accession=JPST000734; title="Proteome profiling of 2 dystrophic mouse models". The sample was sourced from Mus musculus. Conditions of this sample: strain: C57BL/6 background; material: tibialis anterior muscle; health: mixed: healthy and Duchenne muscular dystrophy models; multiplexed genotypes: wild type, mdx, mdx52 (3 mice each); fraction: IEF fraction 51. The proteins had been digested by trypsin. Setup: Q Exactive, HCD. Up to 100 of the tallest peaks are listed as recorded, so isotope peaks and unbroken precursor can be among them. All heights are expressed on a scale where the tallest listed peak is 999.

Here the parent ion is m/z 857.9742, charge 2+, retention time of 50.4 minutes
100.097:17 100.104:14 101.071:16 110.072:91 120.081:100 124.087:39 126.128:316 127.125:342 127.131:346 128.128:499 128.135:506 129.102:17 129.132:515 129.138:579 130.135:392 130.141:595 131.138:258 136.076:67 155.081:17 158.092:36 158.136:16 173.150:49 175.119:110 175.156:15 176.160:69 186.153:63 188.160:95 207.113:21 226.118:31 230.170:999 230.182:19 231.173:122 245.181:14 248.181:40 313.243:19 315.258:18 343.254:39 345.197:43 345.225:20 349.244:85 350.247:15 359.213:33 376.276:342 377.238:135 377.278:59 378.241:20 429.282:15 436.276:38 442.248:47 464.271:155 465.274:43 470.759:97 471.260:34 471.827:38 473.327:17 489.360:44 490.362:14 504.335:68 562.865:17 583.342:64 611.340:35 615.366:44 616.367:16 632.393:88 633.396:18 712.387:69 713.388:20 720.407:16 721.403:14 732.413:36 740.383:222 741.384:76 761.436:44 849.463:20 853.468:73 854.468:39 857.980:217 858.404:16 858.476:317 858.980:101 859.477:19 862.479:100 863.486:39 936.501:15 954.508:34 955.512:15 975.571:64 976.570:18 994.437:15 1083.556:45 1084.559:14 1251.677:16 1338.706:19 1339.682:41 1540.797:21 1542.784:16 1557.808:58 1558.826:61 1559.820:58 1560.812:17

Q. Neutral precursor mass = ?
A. 1713.934 Da, found by subtracting 1.00728 from the m/z and multiplying the difference by 2.

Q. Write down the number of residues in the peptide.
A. It contains 10 residues.

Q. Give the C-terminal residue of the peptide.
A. Lysine (K).

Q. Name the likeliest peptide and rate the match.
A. [TMT6plex]-FSFELTEQQK[TMT6plex] - 99%

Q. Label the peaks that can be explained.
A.
101.071 imm(Q)
120.081 imm(F)
126.128 tag reporter
127.125 tag reporter
127.131 tag reporter
128.128 tag reporter
128.135 tag reporter
129.132 tag reporter
129.138 tag reporter
130.135 tag reporter
130.141 tag reporter
131.138 tag reporter
230.170 intact tag
231.173 intact tag M+1
349.244 a1
350.247 a1 M+1
376.276 y1
377.238 b1
377.278 y1 M+1
378.241 b1 M+1
436.276 a2
464.271 b2
465.274 b2 M+1
504.335 y2
583.342 a3
611.340 b3
615.366 y3-NH3
616.367 y3-NH3 M+1
632.393 y3
633.396 y3 M+1
712.387 a4
713.388 a4 M+1
740.383 b4
741.384 b4 M+1
761.436 y4
849.463 parent-NH3 2+
853.468 b5
854.468 b5 M+1
857.980 parent 2+
858.476 parent 2+ M+1
858.980 parent 2+ M+2
859.477 parent 2+ M+3
862.479 y5
863.486 y5 M+1
936.501 b6-H2O
954.508 b6
955.512 b6 M+1
975.571 y6
976.570 y6 M+1
1083.556 b7
1084.559 b7 M+1
1251.677 y8
1338.706 y9
1339.682 b9

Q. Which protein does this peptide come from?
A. Medium-chain specific acyl-CoA dehydrogenase, mitochondrial (Acadm, P45952), residues 37 to 46.

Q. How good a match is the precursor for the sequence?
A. Computed m/z 857.9744, giving -0.3 ppm error.

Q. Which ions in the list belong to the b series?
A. b1, b2, b3, b4, b5, b6, b7 and b9.